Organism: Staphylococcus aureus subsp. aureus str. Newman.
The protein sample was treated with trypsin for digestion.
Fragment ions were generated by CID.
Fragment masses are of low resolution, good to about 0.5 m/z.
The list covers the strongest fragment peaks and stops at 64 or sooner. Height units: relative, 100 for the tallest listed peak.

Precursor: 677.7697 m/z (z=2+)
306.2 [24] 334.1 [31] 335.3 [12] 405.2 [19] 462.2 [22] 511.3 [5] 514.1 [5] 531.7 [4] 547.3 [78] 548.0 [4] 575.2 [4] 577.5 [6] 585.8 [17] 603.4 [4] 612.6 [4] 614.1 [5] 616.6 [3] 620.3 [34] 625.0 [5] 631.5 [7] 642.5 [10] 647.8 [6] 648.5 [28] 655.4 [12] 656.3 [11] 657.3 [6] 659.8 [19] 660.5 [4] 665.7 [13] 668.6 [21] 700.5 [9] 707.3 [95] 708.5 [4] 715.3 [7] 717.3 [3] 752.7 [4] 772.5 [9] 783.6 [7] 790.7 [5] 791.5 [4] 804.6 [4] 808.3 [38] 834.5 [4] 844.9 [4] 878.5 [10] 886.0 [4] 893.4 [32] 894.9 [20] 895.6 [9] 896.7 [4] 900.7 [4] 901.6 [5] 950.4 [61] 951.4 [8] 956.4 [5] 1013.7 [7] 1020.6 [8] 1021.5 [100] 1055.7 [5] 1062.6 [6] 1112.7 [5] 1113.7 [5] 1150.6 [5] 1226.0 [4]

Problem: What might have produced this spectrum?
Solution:
  [Carbamidomethyl]-FEAGWC[Carbamidomethyl]PDC[Carbamidomethyl]R - 85%

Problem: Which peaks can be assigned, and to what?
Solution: 306.2 (a_2), 334.1 (b_2), 335.3 (y_2), 405.2 (b_3), 462.2 (b_4), 511.3 (y_8^2), 547.3 (y_4), 648.5 (b_5), 707.3 (y_5), 708.5 (y_5 M+1), 808.3 (b_6), 893.4 (y_6), 950.4 (y_7), 951.4 (y_7 M+1), 1020.6 (b_8), 1021.5 (y_8), 1150.6 (y_9)